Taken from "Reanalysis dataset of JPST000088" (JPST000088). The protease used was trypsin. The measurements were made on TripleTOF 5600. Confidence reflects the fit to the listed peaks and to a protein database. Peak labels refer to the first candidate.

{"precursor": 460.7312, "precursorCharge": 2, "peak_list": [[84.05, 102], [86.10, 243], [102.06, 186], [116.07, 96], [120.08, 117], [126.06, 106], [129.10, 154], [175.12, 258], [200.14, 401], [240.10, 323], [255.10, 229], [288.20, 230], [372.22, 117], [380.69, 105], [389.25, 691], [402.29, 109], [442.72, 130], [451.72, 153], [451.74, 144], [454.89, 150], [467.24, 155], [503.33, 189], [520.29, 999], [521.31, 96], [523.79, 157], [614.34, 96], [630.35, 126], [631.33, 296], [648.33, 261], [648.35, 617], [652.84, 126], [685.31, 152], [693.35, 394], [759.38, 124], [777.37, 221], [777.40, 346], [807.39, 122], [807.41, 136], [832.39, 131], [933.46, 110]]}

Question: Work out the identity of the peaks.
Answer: 84.05 immonium E-H2O, 86.10 immonium L/I, 102.06 immonium E, 116.07 a(1), 175.12 y(1), 255.10 b(2)-H2O, 288.20 y(2), 372.22 y(3)-NH3, 380.69 y(6)-NH3(2+), 389.25 y(3), 451.72 precursor-H2O(2+), 520.29 y(4), 630.35 y(5)-H2O, 631.33 y(5)-NH3, 648.35 y(5), 759.38 y(6)-H2O, 777.40 y(6)

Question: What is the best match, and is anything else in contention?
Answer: [Acetyl]-TEQMTLR
Probability: 99%

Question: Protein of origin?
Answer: Small ribosomal subunit protein RACK1 (RACK1, P63244), residues 2 to 8.

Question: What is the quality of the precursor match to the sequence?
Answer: Error in ppm: +4.9 (calculated m/z 460.7289).